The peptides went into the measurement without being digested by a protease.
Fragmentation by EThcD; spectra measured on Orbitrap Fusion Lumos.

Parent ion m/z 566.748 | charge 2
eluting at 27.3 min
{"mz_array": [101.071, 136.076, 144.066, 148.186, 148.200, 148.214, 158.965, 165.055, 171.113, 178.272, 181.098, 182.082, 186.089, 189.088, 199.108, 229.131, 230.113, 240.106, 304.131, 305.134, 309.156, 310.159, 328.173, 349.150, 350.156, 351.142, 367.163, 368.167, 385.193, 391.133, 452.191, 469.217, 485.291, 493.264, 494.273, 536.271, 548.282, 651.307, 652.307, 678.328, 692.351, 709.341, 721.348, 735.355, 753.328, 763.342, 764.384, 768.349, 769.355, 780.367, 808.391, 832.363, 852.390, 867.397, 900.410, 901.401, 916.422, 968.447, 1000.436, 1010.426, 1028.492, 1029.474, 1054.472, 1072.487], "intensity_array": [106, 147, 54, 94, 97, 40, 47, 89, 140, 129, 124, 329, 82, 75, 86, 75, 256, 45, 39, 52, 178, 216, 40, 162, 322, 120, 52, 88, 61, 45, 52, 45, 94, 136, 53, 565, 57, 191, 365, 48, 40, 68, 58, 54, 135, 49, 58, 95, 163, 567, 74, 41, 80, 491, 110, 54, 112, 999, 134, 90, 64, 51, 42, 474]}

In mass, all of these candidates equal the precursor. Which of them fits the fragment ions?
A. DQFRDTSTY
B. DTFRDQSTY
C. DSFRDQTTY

Option B. Matched fragment ions of the b, y, c and z series: 5 for A, 10 for B and 4 for C.

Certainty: very high, 99%
Labelled peaks: 101.07 Q immonium, 136.08 Y immonium, 182.08 y1, 189.09 a2, 536.27 c4-H, 652.31 c5, 753.33 z6, 763.34 b6, 769.36 y6, 780.37 c6, 832.36 b7-H2O, 867.40 c7, 900.41 z7, 916.42 y7, 968.45 c8, 1000.44 y8-NH3